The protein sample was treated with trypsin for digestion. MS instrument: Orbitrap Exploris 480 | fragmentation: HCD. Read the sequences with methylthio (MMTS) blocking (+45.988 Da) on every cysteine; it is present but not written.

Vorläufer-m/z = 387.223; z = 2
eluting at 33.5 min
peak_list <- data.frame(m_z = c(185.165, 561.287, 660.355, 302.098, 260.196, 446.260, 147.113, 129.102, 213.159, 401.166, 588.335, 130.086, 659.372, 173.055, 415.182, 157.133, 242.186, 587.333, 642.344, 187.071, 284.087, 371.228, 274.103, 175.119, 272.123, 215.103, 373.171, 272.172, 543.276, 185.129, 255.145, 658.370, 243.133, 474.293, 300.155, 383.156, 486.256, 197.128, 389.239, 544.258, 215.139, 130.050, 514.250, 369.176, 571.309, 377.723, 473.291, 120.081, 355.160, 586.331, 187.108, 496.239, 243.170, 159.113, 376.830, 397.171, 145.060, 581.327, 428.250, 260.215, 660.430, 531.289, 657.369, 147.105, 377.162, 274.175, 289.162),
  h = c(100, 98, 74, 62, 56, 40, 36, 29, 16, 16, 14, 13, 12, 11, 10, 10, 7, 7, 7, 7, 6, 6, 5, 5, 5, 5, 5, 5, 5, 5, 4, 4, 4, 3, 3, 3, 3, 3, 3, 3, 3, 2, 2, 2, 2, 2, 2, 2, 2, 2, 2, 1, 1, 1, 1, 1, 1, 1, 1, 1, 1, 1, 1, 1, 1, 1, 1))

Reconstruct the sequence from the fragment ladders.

Precursor (2+) at m/z 387.223: neutral mass 772.431 Da.

y ladder, read from the C-terminal end, beginning with water plus a proton (19.018):
y1 147.113: +128.095 = K
y2 260.196: +113.083 = L/I
y3 389.239: +129.043 = E
y4 446.260: +57.021 = G
y5 561.287: +115.027 = D
y6 660.355: +99.068 = V
What is left from the last y ion to MH+: 113.08 = L/I

b series | from N-terminus | start H+ (1.007):
b2 213.159: +212.152 = perhaps L/I + V (order unknown)
b ion 514.250: +301.091 = perhaps D + W (order unknown)
Subtract the last b ion from the whole peptide (MH+, less water): 241.18 = perhaps K + L/I (order unknown)

Sequence matched: IVDGELK (theoretical mass 772.433 Da). Caveat: nothing in these steps tells L from I.

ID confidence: high, 90%
Alternative assignments: LVDGELK	very low, 10%
Annotated peaks under the best match: a2 (185.165), y5 (561.287), y6 (660.355), DGE internal (302.098), y2 (260.196), y4 (446.260), y1 (147.113), y1-18 (129.102), b2 (213.159), VDGE internal (401.166), y1-17 (130.086), DG internal (173.055), DGEL internal (415.182), y2-18 (242.186), y6-18 (642.344), GE internal (187.071), DGE-18 internal (284.087), y3-18 (371.228), VDG internal (272.123), VD internal (215.103), y5-18 (543.276), EL internal (243.133), GEL internal (300.155), a5 (486.256), y3 (389.239), y5-17 (544.258), EL-28 internal (215.139), b5 (514.250), VD-28 internal (187.108), b5-18 (496.239), y2-17 (243.170), DG-28 internal (145.060), y4-18 (428.250)